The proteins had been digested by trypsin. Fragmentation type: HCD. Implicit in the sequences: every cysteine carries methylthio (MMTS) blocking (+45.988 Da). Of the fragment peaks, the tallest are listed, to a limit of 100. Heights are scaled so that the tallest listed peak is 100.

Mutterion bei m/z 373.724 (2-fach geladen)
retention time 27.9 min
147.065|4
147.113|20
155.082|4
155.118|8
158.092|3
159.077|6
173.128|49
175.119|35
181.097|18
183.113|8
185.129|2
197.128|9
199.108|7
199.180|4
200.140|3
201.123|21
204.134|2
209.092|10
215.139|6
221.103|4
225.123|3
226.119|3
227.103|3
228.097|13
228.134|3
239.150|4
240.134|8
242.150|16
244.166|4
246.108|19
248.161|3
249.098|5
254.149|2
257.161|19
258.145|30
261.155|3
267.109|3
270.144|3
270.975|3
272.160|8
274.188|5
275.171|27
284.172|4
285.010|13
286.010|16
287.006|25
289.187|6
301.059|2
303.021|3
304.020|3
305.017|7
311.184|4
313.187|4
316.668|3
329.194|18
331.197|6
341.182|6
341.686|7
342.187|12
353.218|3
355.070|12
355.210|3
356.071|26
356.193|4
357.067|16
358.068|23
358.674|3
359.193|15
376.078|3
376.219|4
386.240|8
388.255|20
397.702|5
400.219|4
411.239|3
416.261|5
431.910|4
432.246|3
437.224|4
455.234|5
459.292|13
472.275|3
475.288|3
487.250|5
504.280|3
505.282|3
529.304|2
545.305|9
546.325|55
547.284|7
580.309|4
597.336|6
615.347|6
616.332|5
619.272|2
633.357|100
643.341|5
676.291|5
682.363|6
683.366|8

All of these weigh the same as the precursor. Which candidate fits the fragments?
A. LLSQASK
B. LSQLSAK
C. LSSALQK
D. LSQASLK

C, that is, LSSALQK.

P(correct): 0.99
Marked peaks: 633.357 = y6 | 546.325 = y5 | 173.128 = a2 | 258.145 = y2-NH3 | 275.171 = y2 | 201.123 = b2 | 388.255 = y3 | 147.113 = y1 | 257.161 = y2-H2O | 246.108 = internal-SSA | 359.193 = b4 | 459.292 = y4 | 228.097 = internal-SSA-H2O | 183.113 = b2-H2O | 272.160 = internal-SAL | 615.347 = y6-H2O | 331.197 = a4 | 341.182 = b4-H2O | 616.332 = y6-NH3 | 400.219 = internal-SALQ | 313.187 = internal-ALQ | 270.144 = b3-H2O | 472.275 = b5 | 254.149 = internal-SAL-H2O